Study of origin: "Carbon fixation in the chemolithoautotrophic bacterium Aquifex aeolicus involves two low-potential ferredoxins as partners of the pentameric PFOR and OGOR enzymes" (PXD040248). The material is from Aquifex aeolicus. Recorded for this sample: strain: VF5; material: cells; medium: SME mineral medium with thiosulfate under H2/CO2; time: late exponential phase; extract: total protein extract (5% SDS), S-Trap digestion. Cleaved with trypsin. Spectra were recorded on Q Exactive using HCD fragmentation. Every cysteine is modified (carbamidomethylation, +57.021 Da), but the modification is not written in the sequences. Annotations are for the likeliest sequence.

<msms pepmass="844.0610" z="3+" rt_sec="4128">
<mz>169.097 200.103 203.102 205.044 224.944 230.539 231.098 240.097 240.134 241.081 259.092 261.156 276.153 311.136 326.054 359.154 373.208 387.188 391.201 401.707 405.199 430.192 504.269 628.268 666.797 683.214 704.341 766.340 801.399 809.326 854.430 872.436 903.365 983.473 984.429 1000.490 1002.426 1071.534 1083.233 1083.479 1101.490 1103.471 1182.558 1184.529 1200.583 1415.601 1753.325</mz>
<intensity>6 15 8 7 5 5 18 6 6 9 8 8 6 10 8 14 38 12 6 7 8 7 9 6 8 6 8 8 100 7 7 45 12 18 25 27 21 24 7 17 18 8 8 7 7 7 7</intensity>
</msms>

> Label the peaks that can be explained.
801.40 y7+, 872.44 y8+, 1000.49 y9+, 984.43 b8-H2O+, 1071.53 y10+, 1002.43 b8+, 983.47 y9-NH3+, 1101.49 b9+, 231.10 a2+, 1083.48 b9-H2O+, 200.10 internal QA, 359.15 internal TEQ, 387.19 y3-H2O+, 903.37 b7+, 504.27 y4+, 241.08 b2-H2O+, 704.34 y6+, 259.09 b2+, 405.20 y3+, 1182.56 y11-NH3+, 203.10 y3++, 430.19 internal TEQA, 854.43 y8-H2O+, 1184.53 b10-H2O+, 240.13 internal APA, 276.15 y2+, 169.10 internal AP

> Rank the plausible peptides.
EEEEKEEVVTEQAQAPAEVEEK (near certain, 99%)

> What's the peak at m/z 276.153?
Peak m/z 276.153 -> y2+: the last 2 residues (EK), charge 1+.

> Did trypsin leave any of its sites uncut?
1 (after K5).